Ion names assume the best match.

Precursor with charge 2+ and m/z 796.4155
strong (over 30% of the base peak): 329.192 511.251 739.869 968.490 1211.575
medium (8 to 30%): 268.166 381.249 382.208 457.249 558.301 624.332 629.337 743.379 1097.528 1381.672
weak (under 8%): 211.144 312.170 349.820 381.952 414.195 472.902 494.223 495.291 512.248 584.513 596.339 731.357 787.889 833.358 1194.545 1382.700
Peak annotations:
y3 +PGR 329.192
y5 +GA 457.249
y6 +T 558.301
y7 +A 629.337
y8 +N 743.379
y10 +PQ 968.490
y11 +E 1097.528
y12 +N 1211.575
y13 +K[Acetyl] 1381.672
y14++ +P 739.869
b2 +LP 211.144
b3 +K[Acetyl] 381.249
b4 +N 495.291
b5 +E 624.332
y3-NH3 312.170
y12-NH3 1194.545
y14-NH3++ 731.357
a5 596.339
internal PK[Acetyl] 268.166
internal PK[Acetyl]N 382.208
internal K[Acetyl]NE 414.195
internal PK[Acetyl]NE 511.251
internal PQNAT 512.248
Best candidate: LPK[Acetyl]NEPQNATGAPGR, 0.99
Formula: C67H110N22O23; Precursor error: +3.2 ppm; Explained intensity: 92%; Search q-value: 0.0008; Species: Homo sapiens; Precursor neutral mass: 1590.816 Da; Order not shown by the fragments: P6-Q7, G11-A12, P13-R15

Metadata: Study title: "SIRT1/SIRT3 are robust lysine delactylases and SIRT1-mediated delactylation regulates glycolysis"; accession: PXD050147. The sample was obtained from Homo sapiens. Conditions of this sample: strain: HepG2; material: cells; health: hepatoblastoma; genotype: wild type; extract: lysine acetylation peptide enrichment (pan anti-Kac). Digestion of the proteins employed trypsin. Run on Q Exactive HF, fragmented with HCD.